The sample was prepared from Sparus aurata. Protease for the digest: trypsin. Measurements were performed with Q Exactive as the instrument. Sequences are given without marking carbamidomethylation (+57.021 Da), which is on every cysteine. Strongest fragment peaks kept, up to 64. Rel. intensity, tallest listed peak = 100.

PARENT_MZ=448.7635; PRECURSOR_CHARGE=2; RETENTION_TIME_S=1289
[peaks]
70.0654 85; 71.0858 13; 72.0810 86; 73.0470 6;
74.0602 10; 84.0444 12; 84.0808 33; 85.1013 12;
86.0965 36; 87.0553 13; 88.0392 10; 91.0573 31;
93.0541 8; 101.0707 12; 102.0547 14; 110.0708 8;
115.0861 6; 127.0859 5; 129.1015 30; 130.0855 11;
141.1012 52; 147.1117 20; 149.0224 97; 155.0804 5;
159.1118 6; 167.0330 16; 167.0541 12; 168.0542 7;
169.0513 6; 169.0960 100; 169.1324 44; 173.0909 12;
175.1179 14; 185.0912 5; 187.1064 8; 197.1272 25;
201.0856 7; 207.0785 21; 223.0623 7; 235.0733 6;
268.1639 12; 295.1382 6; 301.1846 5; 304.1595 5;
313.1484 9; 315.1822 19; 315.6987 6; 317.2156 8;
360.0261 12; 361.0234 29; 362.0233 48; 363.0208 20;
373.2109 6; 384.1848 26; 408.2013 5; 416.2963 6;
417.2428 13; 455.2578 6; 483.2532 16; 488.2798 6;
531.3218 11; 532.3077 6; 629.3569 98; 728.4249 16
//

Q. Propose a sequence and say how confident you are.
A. APVPSQAVK
Posterior probability: 99%

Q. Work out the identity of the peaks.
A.
147.11: y1+ +K
317.22: y3+ +AV
532.31: y5+ +SQ
629.36: y6+ +P
315.18: y6++
728.42: y7+ +V
169.10: b2+ +AP
268.16: b3+ +V
129.10: y1-H2O+
130.09: y1-NH3+
141.10: a2+
295.14: PSQ-H2O internal
313.15: PSQ internal
384.18: PSQA internal
483.25: PSQAV internal
70.07: immonium P
72.08: immonium V
84.04: immonium Q-NH3
84.08: immonium K-NH3
101.07: immonium Q

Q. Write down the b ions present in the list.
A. b2 and b3.

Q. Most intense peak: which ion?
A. m/z 169.0960 is identified as b2+, representing the first 2 residues (AP), charge 1+.

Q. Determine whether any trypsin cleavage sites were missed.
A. No site was missed.